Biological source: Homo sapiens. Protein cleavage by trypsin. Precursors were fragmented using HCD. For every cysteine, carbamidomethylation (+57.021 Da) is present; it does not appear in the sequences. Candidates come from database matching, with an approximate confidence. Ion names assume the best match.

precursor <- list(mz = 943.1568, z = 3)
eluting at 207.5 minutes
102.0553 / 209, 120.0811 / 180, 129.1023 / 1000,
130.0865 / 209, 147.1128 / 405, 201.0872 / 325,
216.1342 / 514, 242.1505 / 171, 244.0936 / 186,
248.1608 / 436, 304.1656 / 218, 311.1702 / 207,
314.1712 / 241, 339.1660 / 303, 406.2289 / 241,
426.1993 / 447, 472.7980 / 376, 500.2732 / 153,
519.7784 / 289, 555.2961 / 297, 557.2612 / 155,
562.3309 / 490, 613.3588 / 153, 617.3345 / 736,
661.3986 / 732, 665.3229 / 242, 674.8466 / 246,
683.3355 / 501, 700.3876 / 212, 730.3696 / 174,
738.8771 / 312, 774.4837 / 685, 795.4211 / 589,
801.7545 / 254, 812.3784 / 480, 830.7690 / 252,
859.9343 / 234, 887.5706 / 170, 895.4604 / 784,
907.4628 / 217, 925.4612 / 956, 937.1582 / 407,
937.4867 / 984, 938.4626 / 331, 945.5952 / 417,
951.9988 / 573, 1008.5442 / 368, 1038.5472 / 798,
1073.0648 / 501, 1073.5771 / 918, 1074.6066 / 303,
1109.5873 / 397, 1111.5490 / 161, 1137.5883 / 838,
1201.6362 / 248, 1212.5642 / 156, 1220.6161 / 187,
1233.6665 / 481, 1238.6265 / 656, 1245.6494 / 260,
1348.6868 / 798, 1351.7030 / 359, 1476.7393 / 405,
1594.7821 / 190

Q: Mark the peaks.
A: 147.1128 is y1; 248.1608 is y2; 406.2289 is y4; 562.3309 is y5; 661.3986 is y6; 774.4837 is y7; 887.5706 is y8; 472.7980 is y9^2; 1233.6665 is y11; 617.3345 is y11^2; 1348.6868 is y12; 674.8466 is y12^2; 1476.7393 is y13; 738.8771 is y13^2; 795.4211 is y14^2; 859.9343 is y15^2; 895.4604 is y16^2; 951.9988 is y17^2; 1008.5442 is y18^2; 1073.0648 is y19^2; 1137.5883 is y20^2; 1201.6362 is y21^2; 339.1660 is b3; 426.1993 is b4; 683.3355 is b6; 812.3784 is b7; 925.4612 is b8; 1038.5472 is b9; 519.7784 is b9^2; 1109.5873 is b10; 555.2961 is b10^2; 1238.6265 is b11; 1351.7030 is b12; 1594.7821 is b14; 129.1023 is y1-H2O; 130.0865 is y1-NH3; 730.3696 is y13-NH3^2; 665.3229 is b6-H2O; 1220.6161 is b11-H2O; 311.1702 is a3; 937.1582 is p-H2O^3; 937.4867 is p-NH3^3; 201.0872 is int AE; 216.1342 is int SK; 242.1505 is int LQ; 244.0936 is int QD; 314.1712 is int IAE; 500.2732 is int KEEL; 102.0553 is immonium E

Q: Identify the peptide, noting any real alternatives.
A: [Gln->pyro-Glu]-QNLSKEELIAELQDCEGLIVRSATK (very strong, 99%)

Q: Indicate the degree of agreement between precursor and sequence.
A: The m/z should be 943.1551 in theory, so the error is +1.9 ppm.

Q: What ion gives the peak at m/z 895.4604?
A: The peak at m/z 895.4604 is the ion y16^2, which here means the last 16 residues (AELQDCEGLIVRSATK), charge 2+.